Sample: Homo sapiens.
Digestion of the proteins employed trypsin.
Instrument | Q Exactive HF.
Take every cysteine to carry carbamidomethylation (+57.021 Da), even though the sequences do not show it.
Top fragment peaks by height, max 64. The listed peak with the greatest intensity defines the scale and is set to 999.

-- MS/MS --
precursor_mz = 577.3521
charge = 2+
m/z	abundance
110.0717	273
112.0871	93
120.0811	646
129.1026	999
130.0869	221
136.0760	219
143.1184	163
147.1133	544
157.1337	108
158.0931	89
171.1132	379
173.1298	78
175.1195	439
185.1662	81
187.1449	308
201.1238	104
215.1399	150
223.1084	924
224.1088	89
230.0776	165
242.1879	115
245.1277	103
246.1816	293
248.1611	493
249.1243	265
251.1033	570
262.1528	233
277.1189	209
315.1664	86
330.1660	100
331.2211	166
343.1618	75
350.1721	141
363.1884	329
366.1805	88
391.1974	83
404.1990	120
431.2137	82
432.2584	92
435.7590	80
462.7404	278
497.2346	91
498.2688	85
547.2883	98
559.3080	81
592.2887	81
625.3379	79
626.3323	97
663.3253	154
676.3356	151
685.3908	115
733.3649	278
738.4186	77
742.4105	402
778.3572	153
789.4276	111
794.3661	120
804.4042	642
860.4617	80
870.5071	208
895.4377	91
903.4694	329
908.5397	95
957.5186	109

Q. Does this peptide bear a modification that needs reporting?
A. Modifications to report: none.

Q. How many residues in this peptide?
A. Number of residues: 11.

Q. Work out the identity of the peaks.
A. 147.1133: y1 +K; 246.1816: y2 +V; 685.3908: y6; 742.4105: y7 +G; 870.5071: y8 +K; 435.7590: y8^2; 171.1132: b2 +VA; 129.1026: y1-H2O; 130.0869: y1-NH3; 143.1184: a2

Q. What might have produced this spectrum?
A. VALKGPQVDVK
Reliability: 99%